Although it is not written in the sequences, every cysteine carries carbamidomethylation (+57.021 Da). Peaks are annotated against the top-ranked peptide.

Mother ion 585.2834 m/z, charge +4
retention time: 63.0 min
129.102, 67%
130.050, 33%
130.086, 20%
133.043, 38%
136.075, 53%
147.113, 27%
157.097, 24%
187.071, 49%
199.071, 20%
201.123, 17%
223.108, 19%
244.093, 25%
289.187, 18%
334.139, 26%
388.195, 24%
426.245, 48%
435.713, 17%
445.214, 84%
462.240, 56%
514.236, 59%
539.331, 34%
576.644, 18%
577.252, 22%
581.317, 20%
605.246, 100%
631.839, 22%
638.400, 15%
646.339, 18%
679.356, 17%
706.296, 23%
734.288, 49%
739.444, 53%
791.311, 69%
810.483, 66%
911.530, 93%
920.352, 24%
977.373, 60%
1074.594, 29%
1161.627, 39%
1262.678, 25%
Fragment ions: 147.113 y1 +K; 289.187 y3 +AA; 426.245 y4 +H; 539.331 y5 +L; 638.400 y6 +V; 739.444 y7 +T; 810.483 y8 +A; 911.530 y9 +T; 1074.594 y10 +Y; 1161.627 y11 +S; 581.317 y11^2; 1262.678 y12 +T; 631.839 y12^2; 388.195 b4; 445.214 b5 +G; 605.246 b6 +C; 734.288 b7 +E; 791.311 b8 +G; 920.352 b9 +E; 977.373 b10 +G; 129.102 y1-H2O; 130.086 y1-NH3; 201.123 y2-NH3; 577.252 a6; 706.296 a7; 157.097 internal GV; 187.071 internal EG; 244.093 internal GEG; 133.043 C(cam) immonium; 136.075 Y immonium
Best candidate: RSSGGCEGEGVTSYTATVLHAAK [99%]
Chemical formula: C96H156N30O36S
Calculated mass: 2337.1019 Da
Precursor error: +1.1 ppm
Intensity explained: 81%
Cleavages seen: 18 of 22
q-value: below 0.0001
Species: Trichoplusia ni
Neutral mass: 2337.104 Da
Residues the ladder does not order: R1-G4

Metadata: This one is from Trichoplusia ni. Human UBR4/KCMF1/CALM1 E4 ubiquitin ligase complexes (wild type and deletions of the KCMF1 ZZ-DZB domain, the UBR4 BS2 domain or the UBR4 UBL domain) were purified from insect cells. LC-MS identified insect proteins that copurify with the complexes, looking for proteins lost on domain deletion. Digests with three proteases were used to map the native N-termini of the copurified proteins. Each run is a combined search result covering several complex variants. Recorded for this sample: strain: High Five cells; material: purified recombinant human UBR4/KCMF1/CALM1 complex with copurified insect proteins; extract: HisTrap affinity and size-exclusion purification. Cleaved with trypsin. Instrument: Orbitrap Exploris 480; fragmentation: HCD.